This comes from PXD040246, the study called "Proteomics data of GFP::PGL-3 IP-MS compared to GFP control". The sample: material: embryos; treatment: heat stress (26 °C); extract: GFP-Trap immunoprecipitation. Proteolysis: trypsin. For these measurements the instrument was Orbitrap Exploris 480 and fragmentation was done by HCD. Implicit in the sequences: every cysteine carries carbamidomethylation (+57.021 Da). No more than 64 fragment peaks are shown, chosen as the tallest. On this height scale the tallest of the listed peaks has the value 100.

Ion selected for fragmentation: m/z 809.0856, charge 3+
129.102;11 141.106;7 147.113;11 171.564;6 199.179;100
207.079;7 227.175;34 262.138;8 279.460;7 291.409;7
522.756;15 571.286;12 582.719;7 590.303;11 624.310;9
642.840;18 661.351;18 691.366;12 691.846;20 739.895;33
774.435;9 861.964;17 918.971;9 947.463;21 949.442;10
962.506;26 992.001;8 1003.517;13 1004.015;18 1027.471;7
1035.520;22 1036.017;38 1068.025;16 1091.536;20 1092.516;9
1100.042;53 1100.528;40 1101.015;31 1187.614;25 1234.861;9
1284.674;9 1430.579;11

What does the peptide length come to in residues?
It has 22 residues.

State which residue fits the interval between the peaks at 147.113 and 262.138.
The difference is 115.025, which corresponds to aspartate (D), residue mass 115.027.

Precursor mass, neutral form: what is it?
2424.235 Da, found by subtracting 1.00728 from the m/z and multiplying the difference by 3.

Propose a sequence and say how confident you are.
LIESM[Oxidation]NSRPPPPQSTLASQLDK (99%)

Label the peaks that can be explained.
199.179	a2
1100.042	y20++
1036.017	y19++ isotope
227.175	b2
739.895	y14++
962.506	y9
1187.614	y11
1035.520	y19++
947.463	b8
1091.536	y20-NH3++
661.351	y6
642.840	y12++
1004.015	y19-CH4SO++ isotope
522.756	b9++
1003.517	y19-CH4SO++
571.286	b10++
691.366	y13++
590.303	y5
129.102	y1-H2O
147.113	y1
1284.674	y12
774.435	y7
992.001	y18++
262.138	y2
1027.471	b9-NH3

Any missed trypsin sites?
There are none.

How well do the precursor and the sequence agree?
The calculated value is m/z 809.0846, and the resulting error is +1.3 ppm.

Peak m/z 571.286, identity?
It is b10++ at m/z 571.286: the first 10 residues (LIESMNSRPP), charge 2+.

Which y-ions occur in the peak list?
y1, y2, y5, y6, y7, y9, y11, y12, y13, y14, y18, y19 and y20.